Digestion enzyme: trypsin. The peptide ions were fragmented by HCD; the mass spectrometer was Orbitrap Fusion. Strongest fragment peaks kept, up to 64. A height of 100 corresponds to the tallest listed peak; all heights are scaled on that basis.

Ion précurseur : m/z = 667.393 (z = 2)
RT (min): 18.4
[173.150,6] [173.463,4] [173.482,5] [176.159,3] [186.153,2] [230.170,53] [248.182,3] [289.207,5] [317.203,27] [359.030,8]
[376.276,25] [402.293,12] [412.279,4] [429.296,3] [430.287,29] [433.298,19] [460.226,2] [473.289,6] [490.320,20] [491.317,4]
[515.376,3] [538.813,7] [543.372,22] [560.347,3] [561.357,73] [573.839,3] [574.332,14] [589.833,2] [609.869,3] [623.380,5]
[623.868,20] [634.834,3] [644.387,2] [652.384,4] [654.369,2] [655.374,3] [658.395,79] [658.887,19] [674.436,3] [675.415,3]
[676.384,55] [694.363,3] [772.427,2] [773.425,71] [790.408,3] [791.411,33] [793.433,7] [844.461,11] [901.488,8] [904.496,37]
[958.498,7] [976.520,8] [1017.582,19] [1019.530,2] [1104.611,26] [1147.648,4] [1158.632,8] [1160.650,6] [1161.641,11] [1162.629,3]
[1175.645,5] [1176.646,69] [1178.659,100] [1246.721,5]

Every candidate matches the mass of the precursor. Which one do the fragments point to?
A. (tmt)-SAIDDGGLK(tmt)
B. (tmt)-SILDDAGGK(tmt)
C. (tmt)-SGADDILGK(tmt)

B, which is (tmt)-SILDDAGGK(tmt).

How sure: near certain
Annotation: intact tag 230.17 | a1+ 289.21 | b1+ 317.20 | y1+ 376.28 | a2+ 402.29 | b2-H2O+ 412.28 | b2+ 430.29 | y2+ 433.30 | y3-NH3+ 473.29 | y3+ 490.32 | a3+ 515.38 | b3+ 543.37 | y4+ 561.36 | b4+ 658.40 | y5+ 676.38 | b5+ 773.43 | y6+ 791.41 | b6+ 844.46 | b7+ 901.49 | y7+ 904.50 | b8+ 958.50 | y8+ 1017.58